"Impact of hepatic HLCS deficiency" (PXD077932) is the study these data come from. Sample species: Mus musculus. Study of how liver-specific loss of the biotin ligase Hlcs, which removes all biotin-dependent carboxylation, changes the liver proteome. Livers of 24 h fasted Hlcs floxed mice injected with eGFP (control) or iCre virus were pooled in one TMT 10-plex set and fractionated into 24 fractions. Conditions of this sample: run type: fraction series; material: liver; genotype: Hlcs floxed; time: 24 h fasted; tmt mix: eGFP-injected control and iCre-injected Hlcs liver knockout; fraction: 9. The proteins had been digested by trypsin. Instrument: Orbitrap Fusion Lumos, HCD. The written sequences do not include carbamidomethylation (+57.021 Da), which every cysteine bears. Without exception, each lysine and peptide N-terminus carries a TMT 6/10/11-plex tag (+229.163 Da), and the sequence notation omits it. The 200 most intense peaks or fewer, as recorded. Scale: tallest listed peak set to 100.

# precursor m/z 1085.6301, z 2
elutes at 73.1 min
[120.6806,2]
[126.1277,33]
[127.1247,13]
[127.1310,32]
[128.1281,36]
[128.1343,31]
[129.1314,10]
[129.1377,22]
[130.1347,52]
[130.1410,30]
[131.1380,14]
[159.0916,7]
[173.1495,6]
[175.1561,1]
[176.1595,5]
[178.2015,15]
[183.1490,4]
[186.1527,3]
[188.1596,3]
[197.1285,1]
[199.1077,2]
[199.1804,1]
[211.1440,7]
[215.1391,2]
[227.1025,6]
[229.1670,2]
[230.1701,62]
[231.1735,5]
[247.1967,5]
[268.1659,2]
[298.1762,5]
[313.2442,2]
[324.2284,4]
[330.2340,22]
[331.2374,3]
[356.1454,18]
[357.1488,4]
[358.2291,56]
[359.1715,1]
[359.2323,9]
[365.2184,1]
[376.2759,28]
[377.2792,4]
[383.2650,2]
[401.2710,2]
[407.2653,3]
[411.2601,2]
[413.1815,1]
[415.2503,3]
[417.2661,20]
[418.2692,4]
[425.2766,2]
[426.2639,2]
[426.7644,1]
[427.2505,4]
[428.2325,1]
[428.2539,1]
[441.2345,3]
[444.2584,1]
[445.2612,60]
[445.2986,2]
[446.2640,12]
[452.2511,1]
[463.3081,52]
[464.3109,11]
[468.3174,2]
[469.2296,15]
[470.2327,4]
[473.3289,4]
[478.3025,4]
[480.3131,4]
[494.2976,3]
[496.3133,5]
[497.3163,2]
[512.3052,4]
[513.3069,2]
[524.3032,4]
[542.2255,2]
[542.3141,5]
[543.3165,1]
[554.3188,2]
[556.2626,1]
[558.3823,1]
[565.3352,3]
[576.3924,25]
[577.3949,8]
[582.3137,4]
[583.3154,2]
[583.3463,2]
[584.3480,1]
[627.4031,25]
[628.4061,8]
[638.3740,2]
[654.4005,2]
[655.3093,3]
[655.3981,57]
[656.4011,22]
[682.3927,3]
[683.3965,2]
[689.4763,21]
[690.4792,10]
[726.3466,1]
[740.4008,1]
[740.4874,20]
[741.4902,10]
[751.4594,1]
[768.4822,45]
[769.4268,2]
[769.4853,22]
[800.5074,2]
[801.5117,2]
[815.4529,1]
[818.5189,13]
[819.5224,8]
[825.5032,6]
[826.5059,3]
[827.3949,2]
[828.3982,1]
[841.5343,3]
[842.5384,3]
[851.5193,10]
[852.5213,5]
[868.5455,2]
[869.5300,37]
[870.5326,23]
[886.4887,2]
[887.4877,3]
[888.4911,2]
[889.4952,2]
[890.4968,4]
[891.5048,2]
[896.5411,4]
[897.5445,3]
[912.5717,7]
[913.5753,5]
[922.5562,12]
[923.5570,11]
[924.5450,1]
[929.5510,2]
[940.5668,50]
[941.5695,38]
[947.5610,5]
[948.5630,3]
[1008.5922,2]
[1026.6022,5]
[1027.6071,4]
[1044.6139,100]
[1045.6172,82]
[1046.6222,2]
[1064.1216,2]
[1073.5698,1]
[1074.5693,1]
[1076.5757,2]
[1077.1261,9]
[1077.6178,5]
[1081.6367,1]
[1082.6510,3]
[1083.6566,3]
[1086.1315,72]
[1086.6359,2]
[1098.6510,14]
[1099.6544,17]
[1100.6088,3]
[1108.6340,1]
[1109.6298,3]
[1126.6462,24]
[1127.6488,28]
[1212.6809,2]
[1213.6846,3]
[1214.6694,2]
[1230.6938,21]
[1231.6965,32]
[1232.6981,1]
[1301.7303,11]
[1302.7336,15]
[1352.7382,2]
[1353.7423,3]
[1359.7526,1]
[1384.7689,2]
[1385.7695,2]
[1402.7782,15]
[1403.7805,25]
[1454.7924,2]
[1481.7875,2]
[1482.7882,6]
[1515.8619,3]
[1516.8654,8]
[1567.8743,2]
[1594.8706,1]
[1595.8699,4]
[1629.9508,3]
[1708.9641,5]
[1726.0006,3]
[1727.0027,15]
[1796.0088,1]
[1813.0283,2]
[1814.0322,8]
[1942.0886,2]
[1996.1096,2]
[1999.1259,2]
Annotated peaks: 1044.6139: y7; 1045.6172: y7 13C; 230.1701: cleaved tag; 445.2612: b2; 655.3981: b4; 358.2291: b1; 130.1347: reporter; 463.3081: y2; 940.5668: b7; 768.4822: b5; 941.5695: b7 13C; 869.5300: b6; 128.1281: reporter; 126.1277: reporter; 127.1310: reporter; 128.1343: reporter; 130.1410: reporter; 376.2759: y1; 1127.6488: b8 13C; 1403.7805: y10 13C; 576.3924: y3; 627.4031: a4; 1126.6462: b8; 870.5326: b6 13C; 129.1377: reporter; 656.4011: b4 13C; 769.4853: b5 13C; 330.2340: a1; 1230.6938: y8; 689.4763: y4; 740.4874: a5; 417.2661: a2; 356.1454: internal PEE; 1099.6544: a8 13C; 1302.7336: y9 13C; 1402.7782: y10; 469.2296: internal PEEL; 1098.6510: a8; 131.1380: reporter; 818.5189: y5; 127.1247: reporter; 446.2640: b2 13C; 922.5562: b7-H2O; 1301.7303: y9; 923.5570: b7-H2O 13C; 464.3109: y2 13C; 129.1314: reporter; 741.4902: a5 13C; 851.5193: b6-H2O; 690.4792: y4 13C; 1077.1261: p-NH3²⁺; 359.2323: b1 13C; 819.5224: y5 13C; 577.3949: y3 13C; 628.4061: a4 13C; 159.0916: immonium W; 912.5717: a7; 211.1440: internal PL; 227.1025: internal PE; 1708.9641: y13-NH3; 542.3141: b3; 231.1735: cleaved tag 13C; 1026.6022: y7-H2O; 913.5753: a7 13C; 947.5610: y6; 852.5213: b6-H2O 13C; 298.1762: internal SPL; 496.3133: internal PLITA; 582.3137: internal PEELI; 418.2692: a2 13C; 1027.6071: y7-H2O 13C; 377.2792: y1 13C; 524.3032: b3-H2O; 470.2327: internal PEEL 13C; 357.1488: internal PEE 13C; 183.1490: internal PL-CO; 427.2505: b2-H2O; 324.2284: internal PLI; 682.3927: internal PLITAW; 1515.8619: y11; 1726.0006: y13; 841.5343: a6; 1109.6298: b8-NH3; 948.5630: y6 13C; 331.2374: a1 13C; 842.5384: a6 13C; 1385.7695: y10-H2O 13C; 199.1077: internal PE-CO; 800.5074: y5-H2O; 425.2766: internal PLIT; 411.2601: internal SPLI; 1481.7875: b11; 497.3163: internal PLITA 13C; 445.2986: y2-H2O; 801.5117: y5-H2O 13C; 1046.6222: y7 13C2; 683.3965: internal PLITAW 13C; 542.2255: internal WPEE; 1384.7689: y10-H2O; 929.5510: y6-H2O; 583.3154: internal PEELI 13C; 638.3740: b4-NH3; 1813.0283: y14; 215.1391: internal IT; 1352.7382: b10; 1212.6809: y8-H2O; 1796.0088: y14-NH3; 1594.8706: b12; 359.1715: internal TAW; 428.2539: b2-H2O 13C; 197.1285: internal IT-H2O; 751.4594: b5-NH3; 428.2325: b2-NH3; 413.1815: internal WPE; 1108.6340: b8-H2O; 543.3165: b3 13C; 558.3823: y3-H2O
Interpretation: QSPLITAWPEELISK [almost certain]
Modified residues: only the fixed ones; Molecular formula: C95[13C]8H166N20[15N]2O28; Mass error: +0.3 ppm; Cleavages seen: 14 of 14; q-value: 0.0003; Order not fixed by the main ion series: none